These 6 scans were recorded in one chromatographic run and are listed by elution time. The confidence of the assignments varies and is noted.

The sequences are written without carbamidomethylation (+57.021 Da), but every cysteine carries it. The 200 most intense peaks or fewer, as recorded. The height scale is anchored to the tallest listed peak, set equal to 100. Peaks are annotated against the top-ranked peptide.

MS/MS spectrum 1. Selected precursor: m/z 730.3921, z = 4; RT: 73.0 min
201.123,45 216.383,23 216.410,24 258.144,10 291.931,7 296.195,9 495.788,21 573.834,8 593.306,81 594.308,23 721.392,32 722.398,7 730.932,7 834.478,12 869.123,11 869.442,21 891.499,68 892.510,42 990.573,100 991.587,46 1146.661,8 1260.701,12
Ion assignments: 593.306 (y5) | 721.392 (y6) | 834.478 (y7) | 891.499 (y8) | 990.573 (y9) | 495.788 (y9²⁺) | 1146.661 (y11) | 573.834 (y11²⁺) | 1260.701 (y12) | 869.123 (y26³⁺) | 201.123 (b2) | 296.195 (b3-H2O) | 258.144 (internal SLG) | 594.308 (y5 M+1) | 722.398 (y6 M+1) | 892.510 (y8 M+1)
Top hit: LSLGSDTGGSIRQPAAFNGVVGIKPTYGR - very likely
Elemental formula: C128H208N38O40
Calculated monoisotopic mass: 2917.5410 Da
Error: -0.6 ppm
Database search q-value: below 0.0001
Protein: Glutamyl-tRNA(Gln) amidotransferase subunit A (gatA, Q8DSG5)
Residues: 167-195

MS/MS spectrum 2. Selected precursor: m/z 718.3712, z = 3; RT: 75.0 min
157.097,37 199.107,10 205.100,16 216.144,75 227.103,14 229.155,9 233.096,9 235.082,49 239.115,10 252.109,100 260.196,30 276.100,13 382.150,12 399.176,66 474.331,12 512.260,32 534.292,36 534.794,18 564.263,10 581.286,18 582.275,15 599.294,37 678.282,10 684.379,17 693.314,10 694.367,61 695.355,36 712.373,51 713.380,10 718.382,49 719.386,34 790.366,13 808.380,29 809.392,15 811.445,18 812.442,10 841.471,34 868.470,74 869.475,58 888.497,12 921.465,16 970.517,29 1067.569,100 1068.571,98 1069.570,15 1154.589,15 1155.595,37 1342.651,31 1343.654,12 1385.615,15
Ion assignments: 260.196 (y2) | 474.331 (y4) | 841.471 (y7) | 970.517 (y8) | 1067.569 (y9) | 534.292 (y9²⁺) | 1154.589 (y10) | 1342.651 (y12) | 252.109 (b2) | 399.176 (b3) | 512.260 (b4) | 599.294 (b5) | 712.373 (b6) | 811.445 (b7) | 868.470 (b8) | 229.155 (y4-NH3²⁺) | 235.082 (b2-NH3) | 382.150 (b3-NH3) | 581.286 (b5-H2O) | 582.275 (b5-NH3) | 694.367 (b6-H2O) | 695.355 (b6-NH3) | 684.379 (a6) | 157.097 (internal VG) | 199.107 (internal PE-CO) | 227.103 (internal PE) | 239.115 (internal TH) | 276.100 (internal GMS) | 534.794 (y9²⁺ M+1) | 713.380 (b6 M+1) | 812.442 (b7 M+1) | 869.475 (b8 M+1) | 1068.571 (y9 M+1) | 1069.570 (y9 M+2) | 1343.654 (y12 M+1)
Top hit: NHFLSLVGMSPEETHTILK - near certain
Elemental formula: C96H153N25O29S
Calculated monoisotopic mass: 2152.0987 Da
Error: -3.2 ppm
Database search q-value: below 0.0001
Protein: Dihydroorotate dehydrogenase (pyrD, A0AAX1JZC7)
Residues: 96-114

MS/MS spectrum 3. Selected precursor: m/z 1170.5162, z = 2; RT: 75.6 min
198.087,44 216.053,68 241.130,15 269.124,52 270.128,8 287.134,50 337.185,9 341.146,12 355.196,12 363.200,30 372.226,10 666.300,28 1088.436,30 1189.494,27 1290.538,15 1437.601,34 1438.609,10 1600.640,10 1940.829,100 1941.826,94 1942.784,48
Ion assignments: 363.200 (y3) | 666.300 (y6) | 1088.436 (y10) | 1189.494 (y11) | 1290.538 (y12) | 1437.601 (y13) | 1600.640 (y14) | 1940.829 (y17) | 287.134 (b4) | 198.087 (b3-H2O) | 269.124 (b4-H2O) | 341.146 (internal PEN) | 270.128 (b4-H2O M+1) | 1438.609 (y13 M+1) | 1941.826 (y17 M+1)
Top hit: GGTAIPENYFTTGYSDTSDTSR - very likely
Elemental formula: C99H146N26O40
Calculated monoisotopic mass: 2339.0190 Da
Error: -0.5 ppm
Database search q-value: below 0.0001

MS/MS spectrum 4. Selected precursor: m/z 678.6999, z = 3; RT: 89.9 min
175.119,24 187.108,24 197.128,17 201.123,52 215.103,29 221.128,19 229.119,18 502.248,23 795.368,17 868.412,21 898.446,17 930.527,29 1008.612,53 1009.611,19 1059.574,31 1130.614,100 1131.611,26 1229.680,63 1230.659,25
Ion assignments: 175.119 (y1) | 930.527 (y8) | 1059.574 (y9) | 1130.614 (y10) | 1229.680 (y11) | 215.103 (b2) | 187.108 (a2) | 1131.611 (y10 M+1)
Top hit: VDTFGTALVAESKLEQAVR - very likely
Elemental formula: C89H148N24O30
Calculated monoisotopic mass: 2033.0793 Da
Error: -0.7 ppm
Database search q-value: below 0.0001
Protein: S-adenosylmethionine synthase (metK, Q8DT23)
Residues: 325-343

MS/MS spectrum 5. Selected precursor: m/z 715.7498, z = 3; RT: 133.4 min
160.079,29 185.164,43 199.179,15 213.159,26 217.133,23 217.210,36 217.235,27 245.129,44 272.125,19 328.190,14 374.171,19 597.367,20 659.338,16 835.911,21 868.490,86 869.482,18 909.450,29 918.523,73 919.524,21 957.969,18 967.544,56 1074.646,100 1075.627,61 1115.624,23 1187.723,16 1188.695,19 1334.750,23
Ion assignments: 1074.646 (y9) | 1187.723 (y10) | 213.159 (b2) | 185.164 (a2) | 272.125 (internal VDG) | 374.171 (internal PFE) | 659.338 (internal PFELTA)
Top hit: IVLDVDGVFLPFELTAIKR - toss-up

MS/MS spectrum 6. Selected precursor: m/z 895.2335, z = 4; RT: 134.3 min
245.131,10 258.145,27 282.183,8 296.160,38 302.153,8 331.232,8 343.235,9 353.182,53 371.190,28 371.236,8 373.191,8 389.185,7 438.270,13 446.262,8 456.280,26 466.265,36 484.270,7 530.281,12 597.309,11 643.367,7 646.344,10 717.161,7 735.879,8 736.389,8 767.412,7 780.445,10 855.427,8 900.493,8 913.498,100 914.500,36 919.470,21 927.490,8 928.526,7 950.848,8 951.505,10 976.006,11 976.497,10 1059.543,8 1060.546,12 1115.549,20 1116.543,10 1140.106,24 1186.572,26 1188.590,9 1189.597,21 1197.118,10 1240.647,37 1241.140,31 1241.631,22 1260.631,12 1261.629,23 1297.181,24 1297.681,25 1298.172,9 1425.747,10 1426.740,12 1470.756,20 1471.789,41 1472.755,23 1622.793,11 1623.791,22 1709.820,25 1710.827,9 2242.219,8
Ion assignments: 331.232 (y3) | 446.262 (y4) | 646.344 (y6) | 913.498 (y9) | 1115.549 (y11) | 1186.572 (y12) | 1622.793 (y16) | 1709.820 (y17) | 855.427 (y17²⁺) | 919.470 (y18²⁺) | 976.006 (y19²⁺) | 1197.118 (y23²⁺) | 1240.647 (y24²⁺) | 1297.181 (y25²⁺) | 1425.747 (y28²⁺) | 950.848 (y28³⁺) | 371.190 (b4) | 484.270 (b5) | 1188.590 (y23-NH3²⁺) | 296.160 (b3-H2O) | 353.182 (b4-H2O) | 466.265 (b5-H2O) | 597.309 (b6-H2O) | 456.280 (a5) | 245.131 (internal LM) | 258.145 (internal LSG) | 302.153 (internal GLM) | 373.191 (internal AGLM) | 389.185 (internal MLSG) | 914.500 (y9 M+1) | 1116.543 (y11 M+1) | 1241.140 (y24²⁺ M+1) | 1241.631 (y24²⁺ M+2) | 1297.681 (y25²⁺ M+1) | 1298.172 (y25²⁺ M+2) | 1623.791 (y16 M+1) | 1710.827 (y17 M+1)
Top hit: EIAGLMLSGLISDTLLLKSPTTHASDPAVAEDLAK - very likely
Elemental formula: C157H265N39O53S
Calculated monoisotopic mass: 3576.8961 Da
Error: +2.5 ppm
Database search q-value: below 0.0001
Protein: Inorganic pyrophosphatase (ppaC, A0A068AWD7)
Residues: 46-80

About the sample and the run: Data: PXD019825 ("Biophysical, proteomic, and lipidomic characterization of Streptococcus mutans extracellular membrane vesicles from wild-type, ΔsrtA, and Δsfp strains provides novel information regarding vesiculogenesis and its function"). The biological material was derived from Streptococcus mutans serotype C. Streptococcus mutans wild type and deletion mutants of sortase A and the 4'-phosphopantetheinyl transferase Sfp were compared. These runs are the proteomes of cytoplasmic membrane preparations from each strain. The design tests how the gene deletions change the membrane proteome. Protease used: trypsin. Spectra from Q Exactive HF.